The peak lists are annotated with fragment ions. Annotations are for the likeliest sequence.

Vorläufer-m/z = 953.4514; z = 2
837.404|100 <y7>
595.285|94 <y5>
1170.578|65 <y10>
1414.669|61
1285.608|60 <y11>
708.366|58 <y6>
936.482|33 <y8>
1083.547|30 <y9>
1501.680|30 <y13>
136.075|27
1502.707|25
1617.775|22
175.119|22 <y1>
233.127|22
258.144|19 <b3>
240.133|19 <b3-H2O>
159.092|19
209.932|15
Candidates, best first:
- LGSFSEDSFVEIGFSER 99%
Modified residues: none
Elemental formula: C85H124N20O30
Calculated monoisotopic mass: 1904.8792 Da
Mass error: +4.7 ppm
Intensity explained: 74%
Bonds covered: 10 of 16
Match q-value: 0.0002
Measured neutral mass: 1904.888 Da
Stretches of unproven order: L1-S3, S5-E6, G13-E16

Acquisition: Derived from Xenopus laevis. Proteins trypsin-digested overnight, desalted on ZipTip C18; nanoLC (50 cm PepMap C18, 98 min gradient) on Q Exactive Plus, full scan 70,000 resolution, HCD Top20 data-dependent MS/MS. The digest was prepared with trypsin. Acquired on Q Exactive Plus.